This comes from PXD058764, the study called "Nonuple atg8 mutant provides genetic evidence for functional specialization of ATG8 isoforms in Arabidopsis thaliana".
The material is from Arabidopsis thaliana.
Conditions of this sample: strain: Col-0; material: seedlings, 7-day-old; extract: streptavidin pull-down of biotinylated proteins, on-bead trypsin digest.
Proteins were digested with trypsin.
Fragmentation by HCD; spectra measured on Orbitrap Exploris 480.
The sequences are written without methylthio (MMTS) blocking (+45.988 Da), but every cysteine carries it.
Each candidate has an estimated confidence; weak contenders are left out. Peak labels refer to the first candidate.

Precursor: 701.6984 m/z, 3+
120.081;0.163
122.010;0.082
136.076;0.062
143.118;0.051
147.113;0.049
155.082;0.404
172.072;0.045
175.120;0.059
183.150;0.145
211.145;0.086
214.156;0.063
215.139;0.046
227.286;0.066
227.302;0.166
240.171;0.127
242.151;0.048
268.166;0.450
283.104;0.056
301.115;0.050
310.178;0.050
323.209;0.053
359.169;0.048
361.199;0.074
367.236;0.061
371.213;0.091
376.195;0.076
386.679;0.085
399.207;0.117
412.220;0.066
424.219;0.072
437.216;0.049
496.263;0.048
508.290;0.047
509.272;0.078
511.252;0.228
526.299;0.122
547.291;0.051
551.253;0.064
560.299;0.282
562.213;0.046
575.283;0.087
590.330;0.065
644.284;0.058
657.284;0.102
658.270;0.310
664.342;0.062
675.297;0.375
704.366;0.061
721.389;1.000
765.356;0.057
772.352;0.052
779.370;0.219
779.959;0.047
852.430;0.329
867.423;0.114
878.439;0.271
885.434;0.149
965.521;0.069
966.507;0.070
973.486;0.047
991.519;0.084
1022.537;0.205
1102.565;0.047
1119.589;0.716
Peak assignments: 147.113: y1, 310.178: y2, 424.219: y3, 511.252: y4, 721.389: y6, 361.199: y6++, 852.430: y7, 965.521: y8, 1022.537: y9, 1119.589: y10, 560.299: y10++, 242.151: b2, 526.299: b5, 675.297: b6, 772.352: b7, 885.434: b8, 704.366: y6-NH3, 1102.565: y10-NH3, 508.290: b5-H2O, 509.272: b5-NH3, 657.284: b6-H2O, 658.270: b6-NH3, 867.423: b8-H2O, 214.156: a2, 155.082: internal PG, 183.150: internal PI-CO, 211.145: internal PI, 268.166: internal PGI, 367.236: internal IVPG, 399.207: internal PGIM, 412.220: internal PISN, 496.263: internal PGIMP, 575.283: internal PISNY, 136.076: imm. Y
Best hit: QIGINCPIVPGIMPISNYK (99%)
PTMs: only the fixed ones
Chemical formula: C94H155N23O25S3
Precursor mass error: +0.3 ppm
Share of listed intensity explained: 72%
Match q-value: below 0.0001
Neutral mass: 2102.073 Da
Order not fixed by the main ion series: Q1-I2, G3-N5, P14-I15